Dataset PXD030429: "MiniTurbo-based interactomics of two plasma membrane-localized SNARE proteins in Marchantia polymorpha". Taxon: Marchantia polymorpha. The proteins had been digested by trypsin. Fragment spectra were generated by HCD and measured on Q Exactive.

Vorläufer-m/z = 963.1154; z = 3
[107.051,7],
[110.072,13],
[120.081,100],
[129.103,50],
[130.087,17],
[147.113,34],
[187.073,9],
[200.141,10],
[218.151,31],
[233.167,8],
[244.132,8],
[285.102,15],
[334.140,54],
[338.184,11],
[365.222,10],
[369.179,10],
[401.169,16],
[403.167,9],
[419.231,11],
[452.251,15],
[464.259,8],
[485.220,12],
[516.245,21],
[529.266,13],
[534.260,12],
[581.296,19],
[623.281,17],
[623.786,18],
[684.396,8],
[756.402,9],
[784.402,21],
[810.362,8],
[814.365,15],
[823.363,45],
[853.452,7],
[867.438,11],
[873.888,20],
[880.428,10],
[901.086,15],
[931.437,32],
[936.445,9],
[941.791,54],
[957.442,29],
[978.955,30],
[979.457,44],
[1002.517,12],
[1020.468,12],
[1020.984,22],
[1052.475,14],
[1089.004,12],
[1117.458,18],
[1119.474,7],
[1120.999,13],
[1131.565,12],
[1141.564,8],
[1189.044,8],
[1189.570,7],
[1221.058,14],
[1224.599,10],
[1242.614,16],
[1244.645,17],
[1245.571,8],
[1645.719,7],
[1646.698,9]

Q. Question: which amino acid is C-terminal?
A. K, that is, lysine.

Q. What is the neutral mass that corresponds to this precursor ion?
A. Mass (neutral) 2886.324 Da, computed as (m/z − 1.00728) × 3.

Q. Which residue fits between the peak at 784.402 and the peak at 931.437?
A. That is a gap of 147.035, so it matches methionine (M) with oxidation (residue mass 147.035).

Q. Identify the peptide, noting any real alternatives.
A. ADFISLHM(+15.99)PLTPSTDKC(+57.02)FNDESFAK
Confidence: 99%

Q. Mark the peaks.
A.
110.07	imm H
120.08	imm F
129.10	y(1)-H2O
130.09	y(1)-NH3
147.11	y(1)
187.07	b(2)
200.14	y(2)-H2O
218.15	y(2)
244.13	int. DK
285.10	int. HM(+15.99)
334.14	b(3)
338.18	int. SLH
365.22	y(3)
401.17	int. PSTD
452.25	y(4)
485.22	int. SLHM(+15.99)
516.25	b(5)-H2O
529.27	int. PSTDK
534.26	b(5)
581.30	y(5)
623.28	y(10)^2+
623.79	y(10)^2+ 13C
756.40	a(7)
784.40	b(7)
810.36	y(7)
814.37	y(14)-H2O^2+
823.36	y(14)^2+
867.44	b(8)-CH4SO
873.89	y(15)^2+
931.44	b(8)
957.44	y(8)
978.96	y(17)^2+
979.46	y(17)^2+ 13C
1020.47	y(18)-CH4SO^2+
1052.48	y(18)^2+
1089.00	y(19)-CH4SO^2+
1117.46	y(9)
1121.00	y(19)^2+
1141.56	b(10)
1221.06	y(21)^2+
1224.60	b(11)-H2O
1242.61	b(11)
1245.57	y(10)
1645.72	y(14)

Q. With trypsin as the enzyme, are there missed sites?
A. The count is 1, after K16.